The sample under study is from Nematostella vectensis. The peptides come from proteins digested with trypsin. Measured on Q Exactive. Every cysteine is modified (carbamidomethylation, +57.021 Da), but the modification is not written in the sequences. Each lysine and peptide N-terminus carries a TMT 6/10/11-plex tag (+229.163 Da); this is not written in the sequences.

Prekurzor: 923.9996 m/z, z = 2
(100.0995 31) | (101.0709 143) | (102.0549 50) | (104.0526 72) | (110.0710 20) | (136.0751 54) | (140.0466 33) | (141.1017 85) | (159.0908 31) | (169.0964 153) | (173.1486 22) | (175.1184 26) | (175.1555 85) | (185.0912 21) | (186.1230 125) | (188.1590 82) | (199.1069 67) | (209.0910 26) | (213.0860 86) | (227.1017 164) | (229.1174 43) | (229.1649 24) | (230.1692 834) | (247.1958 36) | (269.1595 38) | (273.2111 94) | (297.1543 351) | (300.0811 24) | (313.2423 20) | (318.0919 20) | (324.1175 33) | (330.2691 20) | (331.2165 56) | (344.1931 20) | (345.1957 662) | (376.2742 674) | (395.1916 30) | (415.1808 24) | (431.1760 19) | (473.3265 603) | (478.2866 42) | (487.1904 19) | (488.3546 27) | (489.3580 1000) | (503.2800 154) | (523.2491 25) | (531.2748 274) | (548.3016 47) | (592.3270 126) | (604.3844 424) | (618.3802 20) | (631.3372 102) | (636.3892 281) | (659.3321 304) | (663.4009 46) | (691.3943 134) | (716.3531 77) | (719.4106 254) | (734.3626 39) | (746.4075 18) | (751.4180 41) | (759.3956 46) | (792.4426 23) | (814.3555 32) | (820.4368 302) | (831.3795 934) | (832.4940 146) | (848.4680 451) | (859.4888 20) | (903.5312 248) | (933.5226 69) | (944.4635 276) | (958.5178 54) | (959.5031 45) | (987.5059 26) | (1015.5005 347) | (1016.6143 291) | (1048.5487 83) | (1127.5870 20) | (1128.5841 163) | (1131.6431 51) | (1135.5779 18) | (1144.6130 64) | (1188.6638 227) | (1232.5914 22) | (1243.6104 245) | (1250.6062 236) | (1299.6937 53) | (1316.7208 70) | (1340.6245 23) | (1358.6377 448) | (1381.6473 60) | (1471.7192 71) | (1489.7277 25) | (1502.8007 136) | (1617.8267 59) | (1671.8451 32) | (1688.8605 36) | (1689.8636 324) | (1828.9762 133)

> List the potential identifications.
DWQGDIAIDDIK (very high)

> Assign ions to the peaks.
m/z 101.0709: Imm-Q
m/z 159.0908: Imm-W
m/z 229.1174: internal DI
m/z 230.1692: intact tag
m/z 345.1957: b1
m/z 376.2742: y1
m/z 415.1808: internal AIDD
m/z 487.1904: internal WQGD
m/z 489.3580: y2
m/z 503.2800: a2
m/z 531.2748: b2
m/z 604.3844: y3
m/z 631.3372: a3
m/z 659.3321: b3
m/z 716.3531: b4
m/z 719.4106: y4
m/z 814.3555: b5-17
m/z 831.3795: b5
m/z 832.4940: y5
m/z 903.5312: y6
m/z 944.4635: b6
m/z 987.5059: a7
m/z 1015.5005: b7
m/z 1016.6143: y7
m/z 1128.5841: b8
m/z 1131.6431: y8
m/z 1188.6638: y9
m/z 1243.6104: b9
m/z 1299.6937: y10-17
m/z 1316.7208: y10
m/z 1340.6245: b10-18
m/z 1358.6377: b10
m/z 1471.7192: b11
m/z 1502.8007: y11

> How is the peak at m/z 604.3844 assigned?
Assignment for m/z 604.3844: y3, i.e. the last 3 residues (DIK), charge 1+.

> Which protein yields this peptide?
Trypsin-containing gene product A (trypsin A, A0A1T4JH19), residues 132 to 143.

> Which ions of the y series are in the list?
y1, y2, y3, y4, y5, y6, y7, y8, y9, y10 and y11.